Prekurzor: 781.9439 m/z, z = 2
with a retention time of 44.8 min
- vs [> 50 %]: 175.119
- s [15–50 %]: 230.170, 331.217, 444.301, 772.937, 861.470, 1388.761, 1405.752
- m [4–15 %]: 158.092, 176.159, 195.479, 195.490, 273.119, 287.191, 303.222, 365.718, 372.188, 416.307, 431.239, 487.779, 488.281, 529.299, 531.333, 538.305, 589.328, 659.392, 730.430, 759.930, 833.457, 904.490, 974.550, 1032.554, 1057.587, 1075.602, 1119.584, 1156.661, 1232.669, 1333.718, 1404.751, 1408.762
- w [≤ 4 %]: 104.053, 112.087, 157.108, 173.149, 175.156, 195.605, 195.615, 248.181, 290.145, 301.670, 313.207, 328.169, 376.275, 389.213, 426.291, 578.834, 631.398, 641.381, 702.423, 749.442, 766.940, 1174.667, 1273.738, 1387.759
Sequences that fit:
1. [+229.1629]-TLSQAMLTVVDR - high
PTMs: a TMT 6/10/11-plex tag on the N-terminus | Mass error: +2.0 ppm | Explained intensity: 73% | Bond coverage: 11 of 11 | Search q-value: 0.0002 | Neutral mass: 1561.873 Da
Matched peaks: y1 = 175.119; y2 = 290.145; y3 = 389.213; y4 = 488.281; y5 = 589.328; y7 = 833.457; y8 = 904.490; y9 = 1032.554; y10 = 1119.584; y11 = 1232.669; b1 = 331.217; b2 = 444.301; b3 = 531.333; b4 = 659.392; b5 = 730.430; b6 = 861.470; b7 = 974.550; b8 = 1075.602; b9 = 1174.667; b10 = 1273.738; b11 = 1388.761; y1-H2O = 157.108; y1-NH3 = 158.092; y2-NH3 = 273.119; y3-NH3 = 372.188; b2-H2O = 426.291; b4-H2O = 641.381; b8-H2O = 1057.587; b9-H2O = 1156.661; a1 = 303.222; a2 = 416.307; a4 = 631.398; p-H2O++ = 772.937; immonium M = 104.053; immonium R-NH3 = 112.087; cleaved tag = 230.170

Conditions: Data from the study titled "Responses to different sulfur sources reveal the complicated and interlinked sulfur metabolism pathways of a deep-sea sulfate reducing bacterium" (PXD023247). The sample was obtained from Oceanidesulfovibrio marinus. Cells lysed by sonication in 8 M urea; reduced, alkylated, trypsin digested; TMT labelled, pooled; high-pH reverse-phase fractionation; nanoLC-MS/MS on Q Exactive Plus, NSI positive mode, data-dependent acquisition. Experimental condition: run type: fraction series; strain: CS1; material: cells. The proteins underwent trypsin digestion. Setup: Q Exactive Plus, HCD.